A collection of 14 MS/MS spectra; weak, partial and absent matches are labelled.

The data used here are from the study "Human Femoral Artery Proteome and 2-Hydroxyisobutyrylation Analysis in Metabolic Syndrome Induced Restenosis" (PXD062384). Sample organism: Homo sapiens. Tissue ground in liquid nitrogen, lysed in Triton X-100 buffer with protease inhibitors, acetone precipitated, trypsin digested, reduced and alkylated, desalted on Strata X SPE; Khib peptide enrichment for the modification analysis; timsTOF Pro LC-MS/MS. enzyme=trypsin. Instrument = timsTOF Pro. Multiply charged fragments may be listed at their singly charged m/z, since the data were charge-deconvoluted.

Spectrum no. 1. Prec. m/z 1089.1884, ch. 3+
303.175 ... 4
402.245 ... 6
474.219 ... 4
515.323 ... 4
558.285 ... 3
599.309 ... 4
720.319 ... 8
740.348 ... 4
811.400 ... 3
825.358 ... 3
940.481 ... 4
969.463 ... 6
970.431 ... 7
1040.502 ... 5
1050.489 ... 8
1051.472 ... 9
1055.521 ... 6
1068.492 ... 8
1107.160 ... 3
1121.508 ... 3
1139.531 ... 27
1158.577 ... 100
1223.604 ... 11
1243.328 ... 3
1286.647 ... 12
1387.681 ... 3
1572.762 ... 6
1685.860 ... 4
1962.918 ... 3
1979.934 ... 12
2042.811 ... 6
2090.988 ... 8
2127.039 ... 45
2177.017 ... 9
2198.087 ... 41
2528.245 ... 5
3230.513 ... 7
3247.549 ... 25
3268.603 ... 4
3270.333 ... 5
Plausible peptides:
* ISN(deam)SATYSGSVAPAN(deam)SALGQTQPSDQDTLVQR, probability 0.80
* something unlisted, probability 0.20
Peaks accounted for:
  1158.577 y10
  2127.039 y20
  2198.087 y21
  1139.531 b12
  1979.934 b21
  1286.647 y11
  1051.472 b11-NH3
  1068.492 b11
  720.319 b7-H2O
  2090.988 b22-NH3
  1050.489 b11-H2O
  1572.762 y14
  1055.521 y20-NH3 2+
  402.245 y3
  2528.245 y25
  515.323 y4
  1685.860 y15
  303.175 y2
  474.219 b5
  1121.508 b12-H2O
  825.358 b8
  1387.681 y12
  1962.918 b21-NH3

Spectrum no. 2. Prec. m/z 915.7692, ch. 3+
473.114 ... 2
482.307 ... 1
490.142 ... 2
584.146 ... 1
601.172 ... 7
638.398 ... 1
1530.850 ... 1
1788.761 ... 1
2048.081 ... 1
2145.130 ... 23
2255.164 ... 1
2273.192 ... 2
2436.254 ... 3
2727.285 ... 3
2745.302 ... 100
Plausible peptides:
* C(cys)SYQPTMEGVHTVHVTFAGVPIPR, probability 0.40
* something unlisted, probability 0.60
Peaks accounted for:
  2745.302 p
  2145.130 y20
  601.172 b4
  2436.254 y22
  2273.192 y21
  473.114 b3
  2048.081 y19
  482.307 y4
  584.146 b4-NH3
  638.398 y6
  2255.164 y21-H2O
  1788.761 b15
  1530.850 y14

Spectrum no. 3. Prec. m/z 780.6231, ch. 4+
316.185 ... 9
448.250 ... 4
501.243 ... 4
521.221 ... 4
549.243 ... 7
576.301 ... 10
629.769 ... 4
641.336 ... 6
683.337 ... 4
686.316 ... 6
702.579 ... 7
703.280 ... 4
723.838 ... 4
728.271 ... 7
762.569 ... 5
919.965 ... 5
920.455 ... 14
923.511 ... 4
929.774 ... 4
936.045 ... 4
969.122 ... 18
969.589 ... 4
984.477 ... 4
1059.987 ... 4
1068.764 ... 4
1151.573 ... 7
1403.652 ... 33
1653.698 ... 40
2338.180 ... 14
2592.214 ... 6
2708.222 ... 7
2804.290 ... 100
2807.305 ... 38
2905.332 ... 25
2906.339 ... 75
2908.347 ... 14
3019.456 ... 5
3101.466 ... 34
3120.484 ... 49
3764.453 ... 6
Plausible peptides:
* TLTPGGHAEHD(-h2o)GQPYC(cam)HKPC(cam)YGILFGPK, probability 0.30
* something unlisted, probability 0.70
Peaks accounted for:
  2804.290 y25
  2906.339 y26 M+1
  2905.332 y26
  969.122 y26 3+
  576.301 y10 2+
  316.185 b3
  549.243 int. PGGHAE
  1151.573 y10
  448.250 y4
  1059.987 y18 2+
  501.243 b10 2+

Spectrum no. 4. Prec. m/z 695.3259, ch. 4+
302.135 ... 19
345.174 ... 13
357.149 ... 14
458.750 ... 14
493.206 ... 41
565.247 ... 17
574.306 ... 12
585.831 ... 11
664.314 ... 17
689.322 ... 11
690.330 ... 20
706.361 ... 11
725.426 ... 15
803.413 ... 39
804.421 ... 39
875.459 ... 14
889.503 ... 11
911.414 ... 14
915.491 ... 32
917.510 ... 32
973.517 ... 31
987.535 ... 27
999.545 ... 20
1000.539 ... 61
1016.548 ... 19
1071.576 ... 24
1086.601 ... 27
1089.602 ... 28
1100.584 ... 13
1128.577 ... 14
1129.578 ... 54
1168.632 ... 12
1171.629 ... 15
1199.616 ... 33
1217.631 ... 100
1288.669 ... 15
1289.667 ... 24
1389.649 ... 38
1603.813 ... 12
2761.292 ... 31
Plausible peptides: none found

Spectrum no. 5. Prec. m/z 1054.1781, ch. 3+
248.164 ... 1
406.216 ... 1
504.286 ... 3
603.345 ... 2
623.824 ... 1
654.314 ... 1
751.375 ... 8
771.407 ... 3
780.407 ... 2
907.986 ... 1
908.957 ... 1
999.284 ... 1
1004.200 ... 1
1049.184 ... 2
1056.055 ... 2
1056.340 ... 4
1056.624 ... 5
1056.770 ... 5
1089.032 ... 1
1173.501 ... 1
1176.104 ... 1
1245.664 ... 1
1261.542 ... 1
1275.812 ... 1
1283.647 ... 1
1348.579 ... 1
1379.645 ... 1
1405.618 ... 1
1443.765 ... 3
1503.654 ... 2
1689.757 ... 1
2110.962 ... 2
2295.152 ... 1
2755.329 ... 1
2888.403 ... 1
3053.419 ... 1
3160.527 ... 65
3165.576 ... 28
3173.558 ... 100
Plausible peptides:
* YIQVVYLHNNNISVVGSSDFC(cam)PPGHN(deam)TK, probability 0.85
* something unlisted, probability 0.15
Peaks accounted for:
  3160.527 p
  751.375 y7
  504.286 b4
  1503.654 y14
  603.345 b5
  654.314 y6
  1173.501 y10
  1689.757 y16
  248.164 y2

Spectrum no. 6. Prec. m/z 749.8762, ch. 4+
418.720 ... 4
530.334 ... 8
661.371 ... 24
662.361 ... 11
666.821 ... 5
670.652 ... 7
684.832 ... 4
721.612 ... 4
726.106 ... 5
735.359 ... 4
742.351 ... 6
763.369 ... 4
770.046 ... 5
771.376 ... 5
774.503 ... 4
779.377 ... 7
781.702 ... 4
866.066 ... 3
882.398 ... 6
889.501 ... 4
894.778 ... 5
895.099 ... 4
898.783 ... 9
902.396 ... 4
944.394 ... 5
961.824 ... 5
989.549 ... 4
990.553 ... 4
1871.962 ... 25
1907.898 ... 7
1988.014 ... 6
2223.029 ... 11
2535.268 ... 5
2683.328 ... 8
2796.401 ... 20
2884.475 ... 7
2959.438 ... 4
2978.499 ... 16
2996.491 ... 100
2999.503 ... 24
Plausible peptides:
* NSLFEYQKN(deam)NKDSHSLTTNIMEILR, probability 0.40
* NSLFEYQKNN(deam)KDSHSLTTNIMEILR, probability 0.35
* something unlisted, probability 0.25
The fragments leave the site open.
Peaks accounted for (best match):
  2996.491 p
  1871.962 y16
  661.371 y5
  2223.029 b19
  530.334 y4
  779.377 b20 3+
  882.398 b7
  894.778 y22 3+
  2535.268 y21
  990.553 y8 M+1
  989.549 y8
  866.066 b22 3+

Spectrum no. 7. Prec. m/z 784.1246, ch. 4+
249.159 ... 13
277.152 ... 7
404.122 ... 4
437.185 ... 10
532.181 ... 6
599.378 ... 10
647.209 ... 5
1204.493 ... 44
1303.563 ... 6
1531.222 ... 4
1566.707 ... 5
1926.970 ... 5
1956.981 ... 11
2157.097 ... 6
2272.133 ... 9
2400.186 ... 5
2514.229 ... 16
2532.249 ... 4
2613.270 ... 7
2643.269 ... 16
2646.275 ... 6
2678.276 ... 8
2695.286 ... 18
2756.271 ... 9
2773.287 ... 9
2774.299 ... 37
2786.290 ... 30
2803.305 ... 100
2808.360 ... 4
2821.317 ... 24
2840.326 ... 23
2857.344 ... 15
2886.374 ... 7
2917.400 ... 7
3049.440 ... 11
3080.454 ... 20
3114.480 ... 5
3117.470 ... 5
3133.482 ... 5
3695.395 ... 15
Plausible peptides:
* YIC(cam)ENQDSISSK(hex)LKEC(cam)C(cam)EKPLLEK, probability 0.15
* YIC(cam)ENQDSISSKLK(hex)EC(cam)C(cam)EKPLLEK, probability 0.10
* YIC(cam)ENQDSISSKLKEC(cam)C(cam)EK(hex)PLLEK, probability 0.10
* something unlisted, probability 0.65
The fragments leave the site open.
Peaks accounted for (best match):
  2840.326 b22-H2O
  2857.344 y22
  249.159 a2
  599.378 y5
  437.185 b3
  277.152 b2
  3133.482 p

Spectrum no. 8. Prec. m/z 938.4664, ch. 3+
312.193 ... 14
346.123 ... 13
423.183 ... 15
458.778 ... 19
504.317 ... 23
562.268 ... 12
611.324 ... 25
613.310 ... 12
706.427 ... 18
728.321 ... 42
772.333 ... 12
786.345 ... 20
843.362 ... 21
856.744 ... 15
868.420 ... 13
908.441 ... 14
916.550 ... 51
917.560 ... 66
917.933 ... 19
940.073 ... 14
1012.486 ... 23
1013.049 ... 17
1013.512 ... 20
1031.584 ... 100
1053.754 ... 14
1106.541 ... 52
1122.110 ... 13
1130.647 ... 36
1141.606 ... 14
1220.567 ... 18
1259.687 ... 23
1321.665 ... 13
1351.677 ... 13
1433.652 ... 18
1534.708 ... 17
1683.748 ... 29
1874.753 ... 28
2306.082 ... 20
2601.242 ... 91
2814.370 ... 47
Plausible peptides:
* IVYNNADGTEINEVEVDPITTFPLK and a sodium ion in place of a proton (+21.982 Da), position not fixed by the fragments, probability 0.40
* something unlisted, probability 0.60
Peaks accounted for:
  1031.584 y9
  2601.242 y23
  916.550 y8
  1130.647 y10
  1683.748 b15
  1259.687 y11
  504.317 y4
  458.778 y8 2+
  312.193 int. PIT

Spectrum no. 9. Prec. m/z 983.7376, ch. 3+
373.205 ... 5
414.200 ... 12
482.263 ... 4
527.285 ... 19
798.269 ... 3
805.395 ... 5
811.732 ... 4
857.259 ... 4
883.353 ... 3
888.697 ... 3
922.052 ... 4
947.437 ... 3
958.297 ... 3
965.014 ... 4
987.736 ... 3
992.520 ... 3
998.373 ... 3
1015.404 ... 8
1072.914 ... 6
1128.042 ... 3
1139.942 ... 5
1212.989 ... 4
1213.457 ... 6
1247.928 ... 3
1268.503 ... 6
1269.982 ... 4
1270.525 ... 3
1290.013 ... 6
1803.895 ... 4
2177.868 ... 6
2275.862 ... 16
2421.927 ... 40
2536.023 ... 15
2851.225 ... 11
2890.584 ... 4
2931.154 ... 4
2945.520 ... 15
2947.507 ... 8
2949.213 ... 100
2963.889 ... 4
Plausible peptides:
* ADVQLFMDDDSYSHHSGLEY(ph)ADPEK, probability 0.45
* ADVQLFMDDDSY(ph)SHHSGLEYADPEK, probability 0.30
* ADVQLFMDDDSYSHHS(ph)GLEYADPEK, probability 0.05
* something unlisted, probability 0.20
The fragments leave the site open.
Peaks accounted for (best match):
  2949.213 p
  527.285 b5
  2275.862 y19
  2536.023 y21
  414.200 b4
  1015.404 y17 2+
  1268.503 y21 2+
  1072.914 y18 2+
  373.205 y3
  805.395 b7
  888.697 y22 3+

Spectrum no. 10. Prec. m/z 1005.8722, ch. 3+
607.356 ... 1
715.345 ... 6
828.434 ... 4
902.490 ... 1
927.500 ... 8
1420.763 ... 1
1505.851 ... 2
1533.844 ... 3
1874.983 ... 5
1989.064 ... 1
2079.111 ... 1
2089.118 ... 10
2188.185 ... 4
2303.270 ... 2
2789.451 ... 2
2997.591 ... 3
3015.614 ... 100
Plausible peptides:
* LLSHC(triox)LLVTLAAHLPAEFTPAVHASLDK, probability 0.35
* something unlisted, probability 0.65
Peaks accounted for:
  3015.614 p
  2089.118 y20
  927.500 b8
  715.345 b6
  1874.983 y18
  2188.185 y21
  828.434 b7
  1533.844 b14
  2789.451 y26
  1505.851 a14
  2079.111 b19
  902.490 y17 2+
  1420.763 b13

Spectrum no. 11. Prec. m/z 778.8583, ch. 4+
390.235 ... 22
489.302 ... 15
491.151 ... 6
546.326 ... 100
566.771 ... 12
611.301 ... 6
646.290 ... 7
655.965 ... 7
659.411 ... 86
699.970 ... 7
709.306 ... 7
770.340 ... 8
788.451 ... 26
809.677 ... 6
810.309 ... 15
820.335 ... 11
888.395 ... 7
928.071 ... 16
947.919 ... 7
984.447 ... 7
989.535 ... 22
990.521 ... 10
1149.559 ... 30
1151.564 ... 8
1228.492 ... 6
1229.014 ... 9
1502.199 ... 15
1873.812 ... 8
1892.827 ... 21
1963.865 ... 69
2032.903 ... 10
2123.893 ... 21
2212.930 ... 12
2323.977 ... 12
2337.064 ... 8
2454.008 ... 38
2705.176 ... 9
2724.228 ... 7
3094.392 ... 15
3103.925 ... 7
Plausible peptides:
* SGNC(cam)YLDIRPRGDN(deam)GDTAC(cam)SNEIGVGVSK, probability 0.25
* something unlisted, probability 0.75
Peaks accounted for:
  546.326 y6
  659.411 y7
  1963.865 b18
  2454.008 b22
  1149.559 y11
  788.451 y8
  989.535 y10
  390.235 y4
  1892.827 b17
  2123.893 b19
  810.309 b7
  489.302 y5
  566.771 y11-NH3 2+
  2705.176 b25-H2O
  646.290 y19 3+

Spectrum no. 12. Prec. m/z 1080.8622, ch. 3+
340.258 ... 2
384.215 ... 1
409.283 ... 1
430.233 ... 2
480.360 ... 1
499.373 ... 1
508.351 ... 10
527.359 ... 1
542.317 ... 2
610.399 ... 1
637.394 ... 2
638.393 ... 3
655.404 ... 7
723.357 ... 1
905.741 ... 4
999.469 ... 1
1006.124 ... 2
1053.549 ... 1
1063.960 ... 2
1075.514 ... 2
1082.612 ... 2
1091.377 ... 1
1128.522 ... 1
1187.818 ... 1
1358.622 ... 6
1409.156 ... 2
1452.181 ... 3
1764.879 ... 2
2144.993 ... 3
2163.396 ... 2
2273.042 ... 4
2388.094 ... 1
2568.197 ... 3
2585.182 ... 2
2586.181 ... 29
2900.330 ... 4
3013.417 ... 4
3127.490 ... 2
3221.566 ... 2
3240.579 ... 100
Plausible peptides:
* ILLSVEPTDQGC(cam)YPLN(deam)NHLFC(cam)KPC(cam)HVK, probability 0.45
* ILLSVEPTDQGC(cam)YPLNN(deam)HLFC(cam)KPC(cam)HVK, probability 0.40
* something unlisted, probability 0.15
The fragments leave the site open.
Peaks accounted for (best match):
  3240.579 p
  2586.181 y21
  508.351 b5-H2O
  655.404 b6
  2273.042 y18
  2144.993 y17
  2568.197 y21-H2O
  3127.490 y26
  1075.514 y8
  1764.879 y14
  637.394 b6-H2O
  340.258 b3
  1128.522 y18-NH3 2+
  2388.094 y19
  409.283 b4-H2O

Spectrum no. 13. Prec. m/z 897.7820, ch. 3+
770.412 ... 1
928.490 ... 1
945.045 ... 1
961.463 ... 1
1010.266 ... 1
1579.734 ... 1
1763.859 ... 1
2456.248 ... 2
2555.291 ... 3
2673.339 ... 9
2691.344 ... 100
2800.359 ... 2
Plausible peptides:
* HPGAHQGNLASGLHSN(deam)AIASPGSPSLGR, probability 0.25
* HPGAHQGN(deam)LASGLHSNAIASPGSPSLGR, probability 0.20
* HPGAHQ(deam)GNLASGLHSNAIASPGSPSLGR, probability 0.05
* something unlisted, probability 0.50
The fragments leave the site open.
Peaks accounted for (best match):
  2691.344 p
  1763.859 b18
  770.412 y8
  961.463 b20 2+
  1579.734 b16
  928.490 y10

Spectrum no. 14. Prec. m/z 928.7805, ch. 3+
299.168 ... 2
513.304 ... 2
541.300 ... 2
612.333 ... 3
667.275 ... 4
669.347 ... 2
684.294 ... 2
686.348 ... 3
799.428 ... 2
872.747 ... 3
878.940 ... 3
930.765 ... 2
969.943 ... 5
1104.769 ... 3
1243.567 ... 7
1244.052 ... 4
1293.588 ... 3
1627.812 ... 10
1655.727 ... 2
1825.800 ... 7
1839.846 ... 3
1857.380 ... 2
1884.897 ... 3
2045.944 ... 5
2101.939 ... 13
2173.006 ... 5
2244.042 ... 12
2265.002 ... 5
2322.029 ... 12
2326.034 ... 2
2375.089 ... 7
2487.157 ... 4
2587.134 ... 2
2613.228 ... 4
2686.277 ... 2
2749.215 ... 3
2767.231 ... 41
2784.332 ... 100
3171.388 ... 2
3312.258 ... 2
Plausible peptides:
* VAQLEAQC(cam)QEPC(cam)KDTVQIH(ox)DITGK, probability 0.35
* something unlisted, probability 0.65
Peaks accounted for:
  2784.332 p
  2244.042 y19
  1627.812 y14
  1243.567 y21 2+
  2173.006 y18
  612.333 b6
  1884.897 y16
  878.940 y15 2+
  686.348 y6
  1839.846 b16-H2O
  299.168 b3
  541.300 b5
  799.428 y7
  513.304 a5